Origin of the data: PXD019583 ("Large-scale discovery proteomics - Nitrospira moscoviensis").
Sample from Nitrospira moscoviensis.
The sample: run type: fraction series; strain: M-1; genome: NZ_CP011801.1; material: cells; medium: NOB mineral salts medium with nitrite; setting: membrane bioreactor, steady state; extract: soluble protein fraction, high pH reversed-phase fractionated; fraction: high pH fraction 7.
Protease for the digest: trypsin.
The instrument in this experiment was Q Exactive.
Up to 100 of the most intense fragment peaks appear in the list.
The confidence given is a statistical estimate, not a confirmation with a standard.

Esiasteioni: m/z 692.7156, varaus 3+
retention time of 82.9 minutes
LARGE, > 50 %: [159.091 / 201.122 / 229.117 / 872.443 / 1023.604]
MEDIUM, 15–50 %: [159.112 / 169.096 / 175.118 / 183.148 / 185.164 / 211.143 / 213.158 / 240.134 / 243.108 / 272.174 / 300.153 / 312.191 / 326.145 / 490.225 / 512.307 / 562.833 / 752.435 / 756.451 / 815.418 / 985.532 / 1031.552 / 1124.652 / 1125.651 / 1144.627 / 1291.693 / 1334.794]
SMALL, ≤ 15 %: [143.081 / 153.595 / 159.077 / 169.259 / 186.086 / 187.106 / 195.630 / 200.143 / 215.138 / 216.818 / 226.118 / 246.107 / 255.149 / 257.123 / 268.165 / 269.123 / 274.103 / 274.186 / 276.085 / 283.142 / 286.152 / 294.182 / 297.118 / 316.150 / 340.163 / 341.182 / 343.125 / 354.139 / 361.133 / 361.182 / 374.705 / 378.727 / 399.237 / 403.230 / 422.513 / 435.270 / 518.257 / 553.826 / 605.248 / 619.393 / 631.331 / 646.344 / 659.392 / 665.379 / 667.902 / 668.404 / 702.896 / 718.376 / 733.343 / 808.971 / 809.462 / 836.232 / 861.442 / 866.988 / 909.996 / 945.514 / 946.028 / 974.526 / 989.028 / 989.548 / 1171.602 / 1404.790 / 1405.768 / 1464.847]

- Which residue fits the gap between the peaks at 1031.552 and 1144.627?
  Here the gap is 113.075, a match for leucine or isoleucine (L/I) with its residue mass of 113.084.

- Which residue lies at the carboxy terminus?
  The residue is arginine (R).

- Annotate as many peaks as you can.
  m/z 175.118: y1
m/z 361.182: y3
m/z 490.225: y4
m/z 605.248: y5
m/z 733.343: y6
m/z 861.442: y7
m/z 974.526: y8
m/z 1031.552: y9
m/z 1144.627: y10
m/z 1291.693: y11
m/z 646.344: y11^2
m/z 1404.790: y12
m/z 702.896: y12^2
m/z 752.435: y13^2
m/z 808.971: y14^2
m/z 909.996: y16^2
m/z 945.514: y17^2
m/z 989.028: y18^2
m/z 187.106: b2
m/z 169.096: b2-H2O
m/z 240.134: b3-H2O
m/z 159.112: a2
m/z 246.107: internal-SAS
m/z 274.103: internal-ASD
m/z 316.150: internal-SDL
m/z 361.133: internal-SASD

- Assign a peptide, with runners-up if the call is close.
  * VSASDLVLFLGLKKDEADR | 99%
Likely co-fragmented peptide: LVWLGPSLDEVR [z=2] - b2 213.158, y2 274.186, b3 399.237, y3 403.230, y4 518.257, y7 815.418, y8 872.443, y9 985.532, y10 1171.602